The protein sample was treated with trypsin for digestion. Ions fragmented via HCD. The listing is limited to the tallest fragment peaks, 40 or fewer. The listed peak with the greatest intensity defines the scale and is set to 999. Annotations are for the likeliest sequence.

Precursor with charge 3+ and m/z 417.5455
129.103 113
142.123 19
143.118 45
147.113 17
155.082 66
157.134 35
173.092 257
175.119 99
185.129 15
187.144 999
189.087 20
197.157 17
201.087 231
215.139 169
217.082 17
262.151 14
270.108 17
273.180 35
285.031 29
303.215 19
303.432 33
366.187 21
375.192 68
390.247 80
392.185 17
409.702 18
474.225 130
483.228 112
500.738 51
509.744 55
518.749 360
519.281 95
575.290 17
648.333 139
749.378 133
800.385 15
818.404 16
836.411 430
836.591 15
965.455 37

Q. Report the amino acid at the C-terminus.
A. Arginine, written R.

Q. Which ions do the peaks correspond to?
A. 187.144: a2; 836.411: y7; 518.749: y9²⁺; 173.092: internal-AE-CO; 201.087: internal-AE; 215.139: b2; 648.333: y5; 749.378: y6; 474.225: y8-H2O²⁺; 483.228: y8²⁺; 175.119: y1; 390.247: y3; 375.192: y6²⁺; 509.744: y9-H2O²⁺; 965.455: y8; 157.134: internal-LA-CO; 366.187: y6-H2O²⁺; 189.087: internal-ST; 303.215: y2; 409.702: y7-H2O²⁺; 575.290: y10²⁺; 217.082: internal-ES; 818.404: y7-H2O; 185.129: internal-LA

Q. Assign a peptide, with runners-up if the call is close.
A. TLAESTEESKR
ID confidence: 0.99
Not ruled out: none close

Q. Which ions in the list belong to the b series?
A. b2.

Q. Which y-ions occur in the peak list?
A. y1, y2, y3, y5, y6, y7, y8, y9 and y10.